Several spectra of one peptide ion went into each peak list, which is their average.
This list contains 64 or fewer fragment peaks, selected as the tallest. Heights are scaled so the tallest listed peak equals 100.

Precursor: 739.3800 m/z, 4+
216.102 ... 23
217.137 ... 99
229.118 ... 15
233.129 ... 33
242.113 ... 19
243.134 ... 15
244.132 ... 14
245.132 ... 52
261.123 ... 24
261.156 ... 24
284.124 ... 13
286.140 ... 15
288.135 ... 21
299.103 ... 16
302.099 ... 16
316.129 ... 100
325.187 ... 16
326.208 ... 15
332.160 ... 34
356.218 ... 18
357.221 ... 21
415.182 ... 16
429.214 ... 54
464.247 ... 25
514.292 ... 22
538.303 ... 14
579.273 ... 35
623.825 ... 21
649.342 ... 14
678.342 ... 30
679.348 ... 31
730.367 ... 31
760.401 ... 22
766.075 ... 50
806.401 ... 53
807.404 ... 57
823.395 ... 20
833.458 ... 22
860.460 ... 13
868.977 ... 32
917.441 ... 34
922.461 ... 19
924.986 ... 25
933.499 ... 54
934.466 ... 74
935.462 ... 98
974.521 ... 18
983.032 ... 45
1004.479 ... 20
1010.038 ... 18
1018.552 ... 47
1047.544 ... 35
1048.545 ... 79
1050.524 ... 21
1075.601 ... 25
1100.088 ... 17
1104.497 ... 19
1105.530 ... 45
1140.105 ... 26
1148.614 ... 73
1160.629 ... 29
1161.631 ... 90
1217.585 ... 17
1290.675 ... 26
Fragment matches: y8+ 934.466 | y7+ 806.401 | b9-NH3+ 1105.530 | y5+ 579.273 | y9+ 1047.544 | y8-NH3+ 917.441 | y6+ 678.342 | y10+ 1160.629 | y4+ 464.247
Potential peptides:
#1 FLEQQNQVLQTKWELLQQVDTSTR + a sodium ion in place of a proton (+21.982 Da) (site open) | high, 90%

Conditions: Species: Escherichia coli. Fragmentation was done with HCD.